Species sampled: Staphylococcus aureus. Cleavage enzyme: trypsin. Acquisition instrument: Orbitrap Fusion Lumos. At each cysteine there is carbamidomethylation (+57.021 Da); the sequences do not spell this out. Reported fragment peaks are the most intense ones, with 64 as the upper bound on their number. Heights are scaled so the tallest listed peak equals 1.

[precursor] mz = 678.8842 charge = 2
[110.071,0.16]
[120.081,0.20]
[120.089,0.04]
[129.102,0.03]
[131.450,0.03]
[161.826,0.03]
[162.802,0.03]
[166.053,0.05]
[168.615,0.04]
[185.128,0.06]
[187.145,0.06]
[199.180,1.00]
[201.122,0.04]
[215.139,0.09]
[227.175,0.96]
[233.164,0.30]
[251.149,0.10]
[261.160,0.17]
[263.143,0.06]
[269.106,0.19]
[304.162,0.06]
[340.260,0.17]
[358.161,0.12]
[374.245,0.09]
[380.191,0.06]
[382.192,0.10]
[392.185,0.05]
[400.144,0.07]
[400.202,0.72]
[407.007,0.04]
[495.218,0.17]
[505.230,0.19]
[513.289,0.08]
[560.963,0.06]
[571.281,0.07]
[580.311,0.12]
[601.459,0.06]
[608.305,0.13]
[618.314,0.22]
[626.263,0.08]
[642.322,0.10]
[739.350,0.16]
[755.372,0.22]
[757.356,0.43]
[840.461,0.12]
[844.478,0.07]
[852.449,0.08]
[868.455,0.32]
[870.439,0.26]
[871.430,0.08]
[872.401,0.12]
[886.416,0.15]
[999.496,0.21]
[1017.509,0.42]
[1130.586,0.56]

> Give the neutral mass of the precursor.
M = (m/z − 1.00728) × 2 = 1355.754 Da.

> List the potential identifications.
IILFIDEIHML - 99%

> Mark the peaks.
immonium H at 110.071 | immonium F at 120.081 | a2 at 199.180 | b2 at 227.175 | LF-28 internal at 233.164 | IH internal at 251.149 | LF internal at 261.160 | y2 at 263.143 | HM internal at 269.106 | b3 at 340.260 | IDE internal at 358.161 | ILF internal at 374.245 | EIH internal at 380.191 | y3-18 at 382.192 | y3 at 400.202 | DEIH internal at 495.218 | FIDE internal at 505.230 | y4 at 513.289 | y5 at 642.322 | y6-18 at 739.350 | y6 at 757.356 | b7 at 844.478 | y7 at 870.439 | y8-18 at 999.496 | y8 at 1017.509 | y9 at 1130.586

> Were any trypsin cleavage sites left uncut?
Zero missed sites.

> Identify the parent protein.
Chaperone protein ClpB (clpB, Q99VB5), residues 272 to 282.

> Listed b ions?
b2, b3 and b7.

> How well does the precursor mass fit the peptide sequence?
Since the calculated m/z is 678.8834, the error works out to +1.1 ppm.